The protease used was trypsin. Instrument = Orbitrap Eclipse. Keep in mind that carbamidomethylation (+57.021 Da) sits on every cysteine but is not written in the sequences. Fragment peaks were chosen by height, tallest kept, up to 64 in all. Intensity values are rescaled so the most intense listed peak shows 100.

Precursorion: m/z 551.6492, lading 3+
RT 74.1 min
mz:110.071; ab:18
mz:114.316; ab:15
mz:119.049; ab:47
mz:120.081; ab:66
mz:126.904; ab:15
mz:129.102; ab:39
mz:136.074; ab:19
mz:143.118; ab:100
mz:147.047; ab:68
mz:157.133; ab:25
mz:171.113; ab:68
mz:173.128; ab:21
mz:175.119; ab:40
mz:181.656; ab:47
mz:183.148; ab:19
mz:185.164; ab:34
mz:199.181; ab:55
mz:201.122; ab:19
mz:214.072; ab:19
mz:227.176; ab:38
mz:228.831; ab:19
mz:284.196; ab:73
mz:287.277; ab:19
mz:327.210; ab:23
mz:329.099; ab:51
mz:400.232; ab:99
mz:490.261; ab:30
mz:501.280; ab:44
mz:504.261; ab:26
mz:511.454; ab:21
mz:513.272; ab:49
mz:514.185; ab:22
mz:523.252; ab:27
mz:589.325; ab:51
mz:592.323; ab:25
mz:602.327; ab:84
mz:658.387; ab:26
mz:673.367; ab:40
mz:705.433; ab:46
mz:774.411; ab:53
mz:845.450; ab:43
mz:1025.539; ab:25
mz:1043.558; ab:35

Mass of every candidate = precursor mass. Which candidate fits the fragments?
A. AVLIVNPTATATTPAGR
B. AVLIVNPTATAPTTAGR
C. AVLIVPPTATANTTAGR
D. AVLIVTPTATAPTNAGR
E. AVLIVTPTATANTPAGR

Answer: A
The counts of b and y ions that match are 10 for A, 8 for B, 3 for C, 3 for D and 5 for E.

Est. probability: 0.99
Fragment annotation: 175.119 is y1, 400.232 is y4, 501.280 is y5, 602.327 is y6, 673.367 is y7, 774.411 is y8, 845.450 is y9, 1043.558 is y11, 171.113 is b2, 284.196 is b3, 1025.539 is y11-H2O, 513.272 is y11-H2O(2+), 143.118 is a2, 199.181 is int. LI-CO, 227.176 is int. LI